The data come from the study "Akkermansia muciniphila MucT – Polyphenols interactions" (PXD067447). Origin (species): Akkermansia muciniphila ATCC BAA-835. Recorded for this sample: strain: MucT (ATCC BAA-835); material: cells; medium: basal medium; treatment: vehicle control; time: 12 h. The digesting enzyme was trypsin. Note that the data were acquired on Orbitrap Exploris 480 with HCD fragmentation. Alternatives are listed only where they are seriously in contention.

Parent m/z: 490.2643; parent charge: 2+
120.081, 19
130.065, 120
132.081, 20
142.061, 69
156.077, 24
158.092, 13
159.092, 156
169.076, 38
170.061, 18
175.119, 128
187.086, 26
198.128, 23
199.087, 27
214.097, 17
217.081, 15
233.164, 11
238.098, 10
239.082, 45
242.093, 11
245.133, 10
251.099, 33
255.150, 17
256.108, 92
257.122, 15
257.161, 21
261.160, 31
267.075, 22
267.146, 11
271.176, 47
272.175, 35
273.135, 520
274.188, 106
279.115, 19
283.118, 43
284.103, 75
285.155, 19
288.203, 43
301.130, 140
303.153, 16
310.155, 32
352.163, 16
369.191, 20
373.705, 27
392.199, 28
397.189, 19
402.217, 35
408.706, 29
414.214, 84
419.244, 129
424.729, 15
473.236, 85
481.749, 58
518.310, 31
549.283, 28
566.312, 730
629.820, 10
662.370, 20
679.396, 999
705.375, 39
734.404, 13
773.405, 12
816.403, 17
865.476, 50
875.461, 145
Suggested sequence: NWLFMLR (prob. 0.99)
Formula: C47H70N12O9S
Monoisotopic mass: 978.5109 Da
Matched intensity: 72%
Cleavages seen: 6 of 6
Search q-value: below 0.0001
Protein: Sulfite reductase (NADPH) (Amuc_1294, B2URN3)
Taxon: Akkermansia muciniphila
Neutral mass: 978.514 Da
Order taken from the database: none
Fragment matches: 175.12 y1 +R; 288.20 y2 +L; 419.24 y3 +M; 566.31 y4 +F; 679.40 y5 +L; 865.48 y6 +W; 301.13 b2 +NW; 414.21 b3 +L; 158.09 y1-NH3; 271.18 y2-NH3; 402.22 y3-NH3; 549.28 y4-NH3; 662.37 y5-NH3; 424.73 y6-NH3++; 283.12 b2-H2O; 284.10 b2-NH3; 397.19 b3-NH3; 273.14 a2; 481.75 p-NH3++; 233.16 int(LF-CO); 245.13 int(ML); 261.16 int(LF); 279.12 int(FM); 392.20 int(LFM); 120.08 Imm-F; 159.09 Imm-W